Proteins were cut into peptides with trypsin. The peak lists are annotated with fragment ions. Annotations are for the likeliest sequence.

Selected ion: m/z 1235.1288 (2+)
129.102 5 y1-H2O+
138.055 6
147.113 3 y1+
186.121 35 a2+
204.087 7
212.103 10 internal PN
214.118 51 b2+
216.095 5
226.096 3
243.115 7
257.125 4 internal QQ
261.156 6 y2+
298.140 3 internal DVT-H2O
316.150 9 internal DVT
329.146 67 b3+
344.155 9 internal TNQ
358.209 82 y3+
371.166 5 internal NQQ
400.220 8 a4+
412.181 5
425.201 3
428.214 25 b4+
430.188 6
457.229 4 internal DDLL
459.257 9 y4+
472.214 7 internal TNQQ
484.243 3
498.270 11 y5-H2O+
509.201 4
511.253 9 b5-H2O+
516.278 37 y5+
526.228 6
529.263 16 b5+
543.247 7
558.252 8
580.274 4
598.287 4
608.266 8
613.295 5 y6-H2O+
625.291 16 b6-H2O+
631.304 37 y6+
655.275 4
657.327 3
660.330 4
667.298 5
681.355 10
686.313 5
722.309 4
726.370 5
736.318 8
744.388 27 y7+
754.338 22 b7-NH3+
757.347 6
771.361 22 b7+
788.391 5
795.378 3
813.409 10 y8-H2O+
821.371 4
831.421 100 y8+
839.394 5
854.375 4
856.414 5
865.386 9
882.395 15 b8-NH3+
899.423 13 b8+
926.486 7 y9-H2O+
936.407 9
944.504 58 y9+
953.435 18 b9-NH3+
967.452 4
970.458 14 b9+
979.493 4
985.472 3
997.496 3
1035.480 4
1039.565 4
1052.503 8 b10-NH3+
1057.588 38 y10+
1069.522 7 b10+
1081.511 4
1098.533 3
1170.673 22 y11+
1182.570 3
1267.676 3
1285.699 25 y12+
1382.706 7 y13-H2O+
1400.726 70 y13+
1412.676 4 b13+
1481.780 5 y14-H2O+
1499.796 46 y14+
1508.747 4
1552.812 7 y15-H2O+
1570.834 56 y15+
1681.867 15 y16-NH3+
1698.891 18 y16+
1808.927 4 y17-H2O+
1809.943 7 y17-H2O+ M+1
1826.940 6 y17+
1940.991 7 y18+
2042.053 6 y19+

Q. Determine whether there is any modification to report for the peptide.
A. No reportable modification.

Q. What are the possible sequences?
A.
  NVDVTNQQAVDDLLLSLDGTPNK [99%]

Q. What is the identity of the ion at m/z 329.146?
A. The signal at m/z 329.146 corresponds to b3+, namely the first 3 residues (NVD), charge 1+.

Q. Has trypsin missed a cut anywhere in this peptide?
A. No.

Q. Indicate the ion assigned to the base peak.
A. The ion y8+ gives the peak at m/z 831.421; it corresponds to the last 8 residues (SLDGTPNK), charge 1+.

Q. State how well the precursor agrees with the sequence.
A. Calculated m/z 1235.1270 implies an error of +1.5 ppm.